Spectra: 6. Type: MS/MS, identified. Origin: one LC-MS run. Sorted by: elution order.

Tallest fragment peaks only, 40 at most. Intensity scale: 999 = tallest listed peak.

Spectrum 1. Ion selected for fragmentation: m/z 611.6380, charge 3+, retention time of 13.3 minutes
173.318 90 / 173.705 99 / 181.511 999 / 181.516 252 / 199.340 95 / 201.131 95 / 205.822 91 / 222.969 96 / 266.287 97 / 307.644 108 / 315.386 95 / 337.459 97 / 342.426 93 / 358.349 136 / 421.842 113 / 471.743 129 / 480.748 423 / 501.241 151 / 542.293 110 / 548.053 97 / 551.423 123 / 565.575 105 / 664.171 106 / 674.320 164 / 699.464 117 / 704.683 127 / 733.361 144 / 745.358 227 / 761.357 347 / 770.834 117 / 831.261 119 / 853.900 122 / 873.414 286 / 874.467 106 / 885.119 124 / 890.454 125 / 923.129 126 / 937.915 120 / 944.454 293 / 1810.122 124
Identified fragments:
m/z 674.320: y6
m/z 745.358: y7
m/z 873.414: y8
m/z 944.454: y9
m/z 501.241: b5
m/z 761.357: b7
m/z 480.748: b9++
m/z 471.743: b9-H2O++
m/z 733.361: a7
Sequence: TGRGEPYKAQADGQQAR
Confidence: 90%
Runners-up: none found
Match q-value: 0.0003
From protein: Protein tyrosine phosphatase (CHLRE_12g524450v5, A0A2K3D4B0)

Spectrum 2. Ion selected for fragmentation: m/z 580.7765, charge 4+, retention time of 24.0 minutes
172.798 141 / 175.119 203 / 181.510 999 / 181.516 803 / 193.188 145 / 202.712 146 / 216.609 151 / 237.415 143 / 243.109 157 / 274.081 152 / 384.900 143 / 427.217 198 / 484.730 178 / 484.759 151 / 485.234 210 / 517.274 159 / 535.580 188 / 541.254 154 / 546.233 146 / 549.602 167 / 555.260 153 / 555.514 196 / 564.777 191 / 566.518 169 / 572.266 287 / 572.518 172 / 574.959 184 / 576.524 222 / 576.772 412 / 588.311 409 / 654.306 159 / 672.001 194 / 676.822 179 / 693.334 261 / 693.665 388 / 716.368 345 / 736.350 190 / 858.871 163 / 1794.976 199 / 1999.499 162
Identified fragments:
m/z 175.119: y1
m/z 517.274: y4
m/z 588.311: y5
m/z 716.368: y6
m/z 427.217: y7++
m/z 484.730: y8++
m/z 693.334: y17+++
m/z 243.109: b2
m/z 736.350: b6
m/z 676.822: b11++
m/z 535.580: b13+++
m/z 654.306: y11-NH3++
m/z 564.777: p-CH4SO++++
m/z 576.524: p-NH3++++
m/z 485.234: y8++ isotope
m/z 576.772: p-NH3++++ isotope
m/z 693.665: y17+++ isotope
Sequence: NQHRAELM(ox)QLDDHQAQVDR
Confidence: 90%
Runners-up: none found
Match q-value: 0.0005
From protein: Carbonic anhydrase (CHLRE_09g405750v5, A7UCH9)

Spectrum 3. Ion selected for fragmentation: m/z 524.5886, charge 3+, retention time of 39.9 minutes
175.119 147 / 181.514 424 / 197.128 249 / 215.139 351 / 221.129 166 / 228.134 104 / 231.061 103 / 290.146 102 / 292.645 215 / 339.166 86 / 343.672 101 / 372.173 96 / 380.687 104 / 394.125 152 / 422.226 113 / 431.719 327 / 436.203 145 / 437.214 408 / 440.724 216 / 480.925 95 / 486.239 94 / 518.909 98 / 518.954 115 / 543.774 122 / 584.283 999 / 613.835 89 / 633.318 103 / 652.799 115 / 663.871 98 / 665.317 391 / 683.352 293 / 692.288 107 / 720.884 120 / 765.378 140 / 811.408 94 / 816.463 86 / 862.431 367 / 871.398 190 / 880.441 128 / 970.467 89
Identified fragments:
m/z 175.119: y1
m/z 290.146: y2
m/z 437.214: y3
m/z 584.283: y4
m/z 292.645: y4++
m/z 683.352: y5
m/z 811.408: y6
m/z 543.774: y8++
m/z 665.317: y10++
m/z 633.318: y10-CH4SO++
m/z 339.166: b3-H2O
m/z 372.173: b6-H2O++
m/z 871.398: b7-H2O
m/z 436.203: b7-H2O++
m/z 970.467: b8-H2O
m/z 215.139: a2
m/z 518.909: p-NH3+++
m/z 228.134: int(LN)
Sequence: ELNEM(ox)KQVFFDR
Confidence: 99%
Runners-up: none found
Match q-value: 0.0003
From protein: Cilia- and flagella-associated protein 58 (CFAP58, A8HUA1)

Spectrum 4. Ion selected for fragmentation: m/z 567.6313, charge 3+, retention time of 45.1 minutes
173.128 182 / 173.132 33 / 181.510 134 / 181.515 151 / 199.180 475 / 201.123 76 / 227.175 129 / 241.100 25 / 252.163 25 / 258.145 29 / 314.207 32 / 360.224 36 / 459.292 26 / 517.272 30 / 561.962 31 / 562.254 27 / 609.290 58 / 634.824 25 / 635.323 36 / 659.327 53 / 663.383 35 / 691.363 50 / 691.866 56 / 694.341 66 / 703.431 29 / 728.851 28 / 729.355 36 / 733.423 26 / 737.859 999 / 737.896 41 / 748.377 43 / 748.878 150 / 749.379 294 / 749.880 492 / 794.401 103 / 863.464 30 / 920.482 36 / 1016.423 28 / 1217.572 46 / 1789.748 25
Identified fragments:
m/z 360.224: y3
m/z 459.292: y4
m/z 663.383: y6
m/z 863.464: y8
m/z 920.482: y9
m/z 1217.572: y11
m/z 609.290: y11++
m/z 694.341: y13++
m/z 737.859: y14++
m/z 794.401: y15++
m/z 227.175: b2
m/z 314.207: b3
m/z 728.851: y14-H2O++
m/z 199.180: a2
m/z 173.128: int(IS-CO)
m/z 201.123: int(IS)
m/z 258.145: int(SAV)
m/z 729.355: y14-H2O++ isotope
Sequence: LISAVC(cam)HGAEGFVNVK
Confidence: 99%
Runners-up: none found
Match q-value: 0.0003
From protein: DJ-1/PfpI domain-containing protein (CHLRE_01g004950v5, A8JFZ4)

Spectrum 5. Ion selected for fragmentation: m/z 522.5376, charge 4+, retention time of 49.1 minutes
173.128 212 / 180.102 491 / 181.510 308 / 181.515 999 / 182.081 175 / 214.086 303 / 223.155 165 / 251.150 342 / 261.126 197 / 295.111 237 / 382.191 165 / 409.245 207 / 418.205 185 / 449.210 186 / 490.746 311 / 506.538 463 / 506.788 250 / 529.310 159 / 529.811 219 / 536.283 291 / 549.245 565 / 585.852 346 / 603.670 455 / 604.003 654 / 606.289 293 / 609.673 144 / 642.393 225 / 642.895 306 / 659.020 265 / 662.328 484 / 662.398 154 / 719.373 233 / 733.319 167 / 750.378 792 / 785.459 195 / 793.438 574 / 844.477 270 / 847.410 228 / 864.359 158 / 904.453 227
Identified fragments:
m/z 529.310: y8++
m/z 585.852: y9++
m/z 642.393: y10++
m/z 785.459: y13++
m/z 609.673: y15+++
m/z 261.126: b2
m/z 733.319: b6
m/z 506.538: p-CH4SO++++
m/z 506.788: p-CH4SO++++ isotope
m/z 642.895: y10++ isotope
Sequence: IM(ox)QENTALIKEINELRR
Confidence: 90%
Runners-up: none found
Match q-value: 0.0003
From protein: Uncharacterized protein (CHLRE_04g217914v5, A0A2K3DTF4)

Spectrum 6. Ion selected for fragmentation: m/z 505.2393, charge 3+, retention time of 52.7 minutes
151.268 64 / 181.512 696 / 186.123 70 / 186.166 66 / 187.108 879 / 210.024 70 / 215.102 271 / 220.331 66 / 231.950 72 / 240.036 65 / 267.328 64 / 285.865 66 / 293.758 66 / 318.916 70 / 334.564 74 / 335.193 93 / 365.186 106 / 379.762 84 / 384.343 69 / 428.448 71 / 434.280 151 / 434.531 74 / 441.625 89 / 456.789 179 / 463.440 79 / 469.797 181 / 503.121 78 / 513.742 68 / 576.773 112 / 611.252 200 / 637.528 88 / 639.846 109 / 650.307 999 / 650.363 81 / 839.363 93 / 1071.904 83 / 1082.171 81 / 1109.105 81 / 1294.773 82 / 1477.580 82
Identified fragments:
m/z 365.186: y3
m/z 611.252: y5
m/z 839.363: y7
m/z 576.773: y10++
m/z 650.307: y11++
m/z 215.102: b2
m/z 187.108: a2
m/z 186.123: int(GK)
Sequence: DVFGKQDLMDSMK
Confidence: 90%
Runners-up: none found
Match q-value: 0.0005
From protein: amidophosphoribosyltransferase (CHLRE_05g234638v5, A0A2K3DSL4)

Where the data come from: The sample comes from Chlamydomonas reinhardtii. Deciliated cilia cross-linked in situ with 1 mM DSSO, acetone precipitated, reduced, alkylated, digested with trypsin/LysC, C18 desalted, fractionated by Superdex 30 size exclusion chromatography; Orbitrap Eclipse LC-MS with FAIMS at several compensation voltages. Recorded for this sample: strain: CC-4422 (dhc1b-3, mt+); genotype: dhc1b-3 temperature-sensitive dynein-2 heavy chain mutant; material: cilia; treatment: 34 °C for 10 hours, in situ DSSO cross-linking; medium: Tris-acetate-phosphate (TAP); extract: DSSO cross-linked peptides, size exclusion chromatography fraction; fraction: SEC B12. Peptides were generated by digestion with trypsin. Tandem mass spectra were obtained on Orbitrap Eclipse.